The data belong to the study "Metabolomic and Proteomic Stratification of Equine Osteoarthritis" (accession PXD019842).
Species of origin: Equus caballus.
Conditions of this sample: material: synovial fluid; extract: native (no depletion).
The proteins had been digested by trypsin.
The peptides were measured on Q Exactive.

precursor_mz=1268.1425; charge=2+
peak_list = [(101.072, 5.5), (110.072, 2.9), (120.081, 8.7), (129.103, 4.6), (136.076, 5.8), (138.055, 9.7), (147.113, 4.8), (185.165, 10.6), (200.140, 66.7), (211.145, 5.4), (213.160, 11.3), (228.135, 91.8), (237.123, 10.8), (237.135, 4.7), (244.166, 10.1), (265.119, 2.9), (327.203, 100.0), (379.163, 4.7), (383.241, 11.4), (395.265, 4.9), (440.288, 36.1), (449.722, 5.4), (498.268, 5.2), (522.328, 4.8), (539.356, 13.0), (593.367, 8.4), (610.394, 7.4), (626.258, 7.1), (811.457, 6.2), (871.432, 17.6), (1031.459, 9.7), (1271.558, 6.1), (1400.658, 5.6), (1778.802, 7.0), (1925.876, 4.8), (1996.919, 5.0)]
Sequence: (cam)-GLVLVAFSQYLQQC(cam)PFEDHVK 70% or something else 30%
Matched peaks:
- 101.072: immonium Q
- 110.072: immonium H
- 120.081: immonium F
- 129.103: y1-H2O
- 136.076: immonium Y
- 147.113: y1
- 185.165: LV-CO internal
- 200.140: a2
- 213.160: LV internal
- 228.135: b2
- 237.135: HV internal
- 327.203: b3
- 379.163: SQY internal
- 383.241: y3
- 440.288: b4
- 498.268: y4
- 539.356: b5
- 610.394: b6
- 626.258: PFEDH internal
- 871.432: y7
- 1031.459: y8
- 1400.658: y11
- 1925.876: y15
- 1996.919: y16